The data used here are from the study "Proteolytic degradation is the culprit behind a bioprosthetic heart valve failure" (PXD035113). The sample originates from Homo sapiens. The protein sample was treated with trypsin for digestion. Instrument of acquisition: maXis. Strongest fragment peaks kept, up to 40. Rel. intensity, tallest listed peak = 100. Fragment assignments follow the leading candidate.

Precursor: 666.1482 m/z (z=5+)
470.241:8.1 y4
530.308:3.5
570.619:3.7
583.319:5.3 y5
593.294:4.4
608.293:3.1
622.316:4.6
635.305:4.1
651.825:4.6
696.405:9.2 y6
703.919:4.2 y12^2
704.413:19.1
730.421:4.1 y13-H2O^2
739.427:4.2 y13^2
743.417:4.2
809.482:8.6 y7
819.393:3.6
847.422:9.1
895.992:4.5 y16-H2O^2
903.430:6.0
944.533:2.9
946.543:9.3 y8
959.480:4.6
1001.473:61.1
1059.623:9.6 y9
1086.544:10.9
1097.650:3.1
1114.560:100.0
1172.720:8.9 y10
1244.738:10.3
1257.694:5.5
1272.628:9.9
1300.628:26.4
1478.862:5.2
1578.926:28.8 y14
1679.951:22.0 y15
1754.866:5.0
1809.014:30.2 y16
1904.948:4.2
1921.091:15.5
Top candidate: NPSDPMPQAPALWIETTAYALLHLLLHEGK
Confidence: 90%
Formula: C153H236N38O43S; Calculated monoisotopic mass: 3325.7169 Da; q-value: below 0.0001; Measured neutral mass: 3325.705 Da